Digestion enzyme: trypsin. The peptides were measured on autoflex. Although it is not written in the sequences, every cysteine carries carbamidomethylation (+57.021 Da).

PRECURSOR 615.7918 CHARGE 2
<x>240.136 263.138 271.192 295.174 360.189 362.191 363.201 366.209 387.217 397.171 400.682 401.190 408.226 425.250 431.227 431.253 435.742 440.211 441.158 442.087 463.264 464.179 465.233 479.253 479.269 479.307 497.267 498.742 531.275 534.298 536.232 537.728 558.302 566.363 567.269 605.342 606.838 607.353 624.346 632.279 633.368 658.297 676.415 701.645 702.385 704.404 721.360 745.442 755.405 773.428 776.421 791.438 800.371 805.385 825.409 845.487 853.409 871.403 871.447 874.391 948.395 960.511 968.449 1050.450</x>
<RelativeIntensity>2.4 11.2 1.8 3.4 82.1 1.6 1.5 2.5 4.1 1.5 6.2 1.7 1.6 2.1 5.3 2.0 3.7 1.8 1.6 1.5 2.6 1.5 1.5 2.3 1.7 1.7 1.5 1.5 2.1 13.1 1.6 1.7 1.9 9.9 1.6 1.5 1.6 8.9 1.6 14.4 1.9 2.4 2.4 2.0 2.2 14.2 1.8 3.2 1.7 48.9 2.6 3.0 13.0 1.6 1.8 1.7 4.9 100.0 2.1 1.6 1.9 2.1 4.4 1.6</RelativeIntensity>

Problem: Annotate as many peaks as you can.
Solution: y(2) +PF at 263.138, y(3) +P at 360.189, y(4) +A at 431.227, b(6) at 632.279, b(8) +PA at 800.371, b(8)^2 at 400.682, b(9) +A at 871.403, b(10) +P at 968.449, b(3)-98 at 295.174, b(5)-98 at 463.264, b(6)-98 at 534.298, b(8)-98 at 702.385, b(9)-98 at 773.428, b(9)-98^2 at 387.217, b(10)-98^2 at 435.742

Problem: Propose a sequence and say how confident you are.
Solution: S(ph)PKPAAPAAPPF
Conf.: confident, 99%
Not ruled out: -

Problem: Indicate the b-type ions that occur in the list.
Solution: b6, b8, b9 and b10.

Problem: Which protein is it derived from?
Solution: Transforming growth factor beta-1-induced transcript 1 protein (TGFB1I1, O43294), residues 68 to 79.